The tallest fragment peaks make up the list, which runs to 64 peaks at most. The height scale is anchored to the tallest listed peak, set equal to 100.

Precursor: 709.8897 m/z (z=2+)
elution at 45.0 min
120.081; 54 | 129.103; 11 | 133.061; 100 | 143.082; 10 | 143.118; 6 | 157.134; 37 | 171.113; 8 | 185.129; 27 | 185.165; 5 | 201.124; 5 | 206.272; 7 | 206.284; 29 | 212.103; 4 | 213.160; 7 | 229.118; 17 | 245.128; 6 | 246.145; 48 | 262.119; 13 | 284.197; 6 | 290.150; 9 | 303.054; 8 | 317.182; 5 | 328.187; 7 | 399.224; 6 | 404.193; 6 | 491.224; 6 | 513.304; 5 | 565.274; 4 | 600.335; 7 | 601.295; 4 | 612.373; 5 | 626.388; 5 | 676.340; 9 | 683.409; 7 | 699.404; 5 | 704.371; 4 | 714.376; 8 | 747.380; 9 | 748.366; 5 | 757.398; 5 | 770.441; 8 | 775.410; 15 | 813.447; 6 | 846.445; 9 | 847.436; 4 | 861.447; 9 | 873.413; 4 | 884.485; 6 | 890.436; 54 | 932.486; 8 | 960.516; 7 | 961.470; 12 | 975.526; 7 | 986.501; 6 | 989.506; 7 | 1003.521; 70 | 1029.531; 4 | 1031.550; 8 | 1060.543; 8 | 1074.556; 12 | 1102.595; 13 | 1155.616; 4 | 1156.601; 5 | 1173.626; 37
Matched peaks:
133.061  y1+
246.145  y2+
317.182  y3+
143.082  b2+
290.150  b3+
404.193  b4+
491.224  b5+
676.340  b7+
775.410  b8+
890.436  b9+
1003.521  b10+
1102.595  b11+
1173.626  b12+
229.118  y2-NH3+
399.224  y4-NH3+
757.398  b8-H2O+
873.413  b9-NH3+
986.501  b10-NH3+
1155.616  b12-H2O+
1156.601  b12-NH3+
975.526  a10+
143.118  VA-CO internal
157.134  AI-CO internal
171.113  VA internal
185.129  AI internal
185.165  IV-CO internal
213.160  IV internal
262.119  FN internal
284.197  IVA internal
328.187  VDI internal
120.081  immonium F
Assignment: AAFNSGKVDIVAIN
Match confidence: near certain, 99%
Lower-ranked matches: nothing close
Elemental formula: C63H103N17O20; Calculated mass: 1417.7565 Da; Explained intensity: 71%; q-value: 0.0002; Taxon: Homo sapiens; Measured neutral mass: 1417.765 Da

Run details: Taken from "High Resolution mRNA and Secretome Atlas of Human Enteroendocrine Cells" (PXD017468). This one is from Homo sapiens. Experimental condition: material: organoid conditioned medium; treatment: forskolin; dose: 10 µM; time: 24 h secretion after 5 days differentiation; extract: 10 kDa filtrate, endogenous peptides. Protease used: trypsin. Recorded with HCD fragmentation (instrument: Q Exactive HF).